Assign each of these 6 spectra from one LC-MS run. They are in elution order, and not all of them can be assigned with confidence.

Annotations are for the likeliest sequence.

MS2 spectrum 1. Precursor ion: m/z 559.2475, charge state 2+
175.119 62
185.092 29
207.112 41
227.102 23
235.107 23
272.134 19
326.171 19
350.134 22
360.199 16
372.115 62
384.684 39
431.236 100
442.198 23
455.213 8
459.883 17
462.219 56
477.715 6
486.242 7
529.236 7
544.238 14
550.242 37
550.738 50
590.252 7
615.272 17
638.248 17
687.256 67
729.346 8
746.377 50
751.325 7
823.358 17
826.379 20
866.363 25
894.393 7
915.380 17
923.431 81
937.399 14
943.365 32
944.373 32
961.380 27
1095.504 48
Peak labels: 175.119 y1, 360.199 y3, 431.236 y4, 746.377 y7, 442.198 y8 2+, 477.715 y9 2+, 235.107 b2, 372.115 b3, 687.256 b6, 943.365 b9, 272.134 y2-NH3, 529.236 y5-NH3, 729.346 y7-NH3, 866.363 y8-NH3, 937.399 y9-NH3, 207.112 a2, 915.380 a9, 550.242 prec-H2O 2+, 550.738 prec-NH3 2+, 944.373 b9 M+1
Call: YADLSDAANR and a sodium ion in place of a proton (+21.982 Da), position not fixed by the fragments
ID confidence: fairly confident, 90%
Alternative assignments: none found

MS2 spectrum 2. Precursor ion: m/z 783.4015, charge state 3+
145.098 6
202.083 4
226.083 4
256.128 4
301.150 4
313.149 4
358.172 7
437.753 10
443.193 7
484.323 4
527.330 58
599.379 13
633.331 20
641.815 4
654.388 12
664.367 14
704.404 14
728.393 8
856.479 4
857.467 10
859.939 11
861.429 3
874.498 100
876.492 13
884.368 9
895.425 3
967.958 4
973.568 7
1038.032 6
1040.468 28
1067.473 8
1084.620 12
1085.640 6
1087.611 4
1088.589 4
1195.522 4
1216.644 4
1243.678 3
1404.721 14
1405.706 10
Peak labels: 664.367 y6, 874.498 y8, 437.753 y8 2+, 973.568 y9, 1087.611 y10, 1216.644 y11, 1404.721 y13, 859.939 y16 2+, 857.467 y8-NH3, 256.128 b3-H2O, 313.149 b4-H2O, 145.098 a2, 202.083 int SN, 301.150 int VSN, 358.172 int TGAQ
Call: ATTGAQVSNLGMENVPLSSTNKK at M+1
ID confidence: leaning, 80%
Alternative assignments: ATTGAQ(+0.98)VSNLGMENVPLSSTNKK (doubtful, 5%)

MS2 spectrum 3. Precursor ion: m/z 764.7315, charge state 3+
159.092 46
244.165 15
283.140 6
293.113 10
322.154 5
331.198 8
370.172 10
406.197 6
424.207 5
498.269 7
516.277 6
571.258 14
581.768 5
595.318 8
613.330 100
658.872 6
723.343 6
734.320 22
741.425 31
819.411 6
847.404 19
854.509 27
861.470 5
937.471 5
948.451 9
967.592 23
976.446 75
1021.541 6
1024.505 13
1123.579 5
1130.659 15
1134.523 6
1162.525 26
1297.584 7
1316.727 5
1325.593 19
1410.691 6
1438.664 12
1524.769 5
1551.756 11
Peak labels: none made
Call: no confident match

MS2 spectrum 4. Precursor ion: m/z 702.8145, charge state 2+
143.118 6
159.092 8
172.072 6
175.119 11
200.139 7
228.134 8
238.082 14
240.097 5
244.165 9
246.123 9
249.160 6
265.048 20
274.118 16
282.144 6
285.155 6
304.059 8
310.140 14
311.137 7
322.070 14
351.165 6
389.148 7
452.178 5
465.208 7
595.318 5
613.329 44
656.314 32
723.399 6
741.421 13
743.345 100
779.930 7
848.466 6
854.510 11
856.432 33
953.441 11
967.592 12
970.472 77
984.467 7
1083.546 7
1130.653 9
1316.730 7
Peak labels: 175.119 y1, 656.314 y5, 743.345 y6, 856.432 y7, 970.472 y8, 1083.546 y9, 265.048 b2, 322.070 b3, 953.441 y8-NH3, 304.059 b3-H2O, 172.072 int GN, 200.139 int IN-CO, 228.134 int IN, 285.155 int GIN, 311.137 int FY
Call: C(+31.99)EGINISGNFYR
ID confidence: fairly confident, 90%
Alternative assignments: none found

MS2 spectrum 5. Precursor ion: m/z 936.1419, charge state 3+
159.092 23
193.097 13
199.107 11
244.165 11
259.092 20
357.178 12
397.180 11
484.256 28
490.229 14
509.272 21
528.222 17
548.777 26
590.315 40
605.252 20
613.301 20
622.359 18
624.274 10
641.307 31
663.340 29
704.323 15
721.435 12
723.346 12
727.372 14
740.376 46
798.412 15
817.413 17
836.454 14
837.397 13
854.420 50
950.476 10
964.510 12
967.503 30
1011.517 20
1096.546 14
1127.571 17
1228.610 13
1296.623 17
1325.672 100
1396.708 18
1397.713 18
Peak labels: 509.272 y4, 622.359 y5, 836.454 y7, 964.510 y8, 1127.571 y9, 1228.610 y10, 1325.672 y11, 663.340 y11 2+, 1396.708 y12, 397.180 b4, 528.222 b5, 641.307 b6, 740.376 b7, 854.420 b8, 967.503 b9, 1096.546 b10, 1296.623 b12, 624.274 b6-NH3, 723.346 b7-NH3, 837.397 b8-NH3, 950.476 b9-NH3, 199.107 int PT, 259.092 int EE, 357.178 int NLE, 490.229 int PTYQ, 605.252 int PTYQD, 704.323 int PTYQDV, 1397.713 y12 M+1
Call: NPNAMLVNLEEALAPTYQDVLYQAK at M+1
ID confidence: fairly confident, 95%
Alternative assignments: none found

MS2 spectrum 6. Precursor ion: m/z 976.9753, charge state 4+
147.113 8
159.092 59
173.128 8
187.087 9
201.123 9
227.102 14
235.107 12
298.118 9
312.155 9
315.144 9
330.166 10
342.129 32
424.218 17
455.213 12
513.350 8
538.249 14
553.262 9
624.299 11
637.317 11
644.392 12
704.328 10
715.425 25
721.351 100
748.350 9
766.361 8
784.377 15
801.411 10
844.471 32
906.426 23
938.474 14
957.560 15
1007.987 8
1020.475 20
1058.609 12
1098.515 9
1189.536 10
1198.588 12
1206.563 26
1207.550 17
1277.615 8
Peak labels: 147.113 y1, 513.350 y4, 644.392 y5, 715.425 y6, 844.471 y7, 957.560 y8, 1058.609 y9, 1198.588 y21 2+, 159.092 W immonium
Call: N(+0.98)GICEVLYAAAWICGEFSEHLQGPQQTLEAMLRPK at M+1
ID confidence: tentative, 55%
Alternative assignments: none found

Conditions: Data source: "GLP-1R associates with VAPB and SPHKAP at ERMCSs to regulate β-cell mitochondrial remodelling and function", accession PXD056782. The sample originates from Rattus norvegicus. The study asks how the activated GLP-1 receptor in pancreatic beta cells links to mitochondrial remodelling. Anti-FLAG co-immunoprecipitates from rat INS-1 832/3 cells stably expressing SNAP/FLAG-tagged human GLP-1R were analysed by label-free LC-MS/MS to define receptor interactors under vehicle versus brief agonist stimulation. Sample conditions: material: beta cell line (insulinoma cells); extract: anti-FLAG co-immunoprecipitate, on-bead tryptic digest. Digestion protease: trypsin. Instrument: Q Exactive, HCD.